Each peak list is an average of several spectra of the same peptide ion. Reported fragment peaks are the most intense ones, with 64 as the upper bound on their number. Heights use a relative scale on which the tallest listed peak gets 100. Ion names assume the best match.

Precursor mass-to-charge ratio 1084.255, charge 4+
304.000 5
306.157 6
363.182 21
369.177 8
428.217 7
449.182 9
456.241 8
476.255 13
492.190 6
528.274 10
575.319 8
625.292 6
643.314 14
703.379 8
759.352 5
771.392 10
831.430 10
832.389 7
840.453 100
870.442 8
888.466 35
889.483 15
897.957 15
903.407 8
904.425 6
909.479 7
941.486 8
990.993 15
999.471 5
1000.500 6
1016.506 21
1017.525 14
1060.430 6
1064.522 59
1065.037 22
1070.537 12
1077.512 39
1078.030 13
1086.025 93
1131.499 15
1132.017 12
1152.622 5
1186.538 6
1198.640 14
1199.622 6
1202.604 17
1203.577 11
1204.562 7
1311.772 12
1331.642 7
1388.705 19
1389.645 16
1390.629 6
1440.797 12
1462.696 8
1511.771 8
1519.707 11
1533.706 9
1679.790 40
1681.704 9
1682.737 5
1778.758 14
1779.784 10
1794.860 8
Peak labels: y2 = 306.16 | y3 = 363.18 | b4 = 428.22 | y4 = 476.26 | y5 = 575.32 | y6 = 703.38 | y7 = 831.43 | b7 = 832.39 | y8 = 888.47 | y8 isotope = 889.48 | b8 = 903.41 | b8 isotope = 904.43 | b9-NH3 = 999.47 | b9 = 1016.51 | b9 isotope = 1017.53 | y20²⁺ = 1131.50 | y20²⁺ isotope = 1132.02 | b11-H2O = 1186.54 | y10 = 1202.60 | b11 = 1204.56 | y11 = 1331.64 | y12 = 1388.71 | y13 = 1519.71 | y14 = 1679.79 | y15 = 1778.76 | y15 isotope = 1779.78
Putative peptide: GQEIPC[Carbamidomethyl]FALTSPEAGSDAGAIPDTGIVC[Carbamidomethyl]MGEWQGQQVLGMR (0.90)
PTMs: carbamidomethylation on C6 and carbamidomethylation on C28
Bond coverage: 19 of 40
Protein: Acyl-coenzyme A dehydrogenase (fadE, Q47146)
Taxon: Escherichia coli
Stretches of unproven order: G1-I4, P5-F7, T10-S11, P12-I21, P22-I26, W32-Q33, M40-R41

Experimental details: The sample derives from Escherichia coli. Ion dissociation was performed by HCD.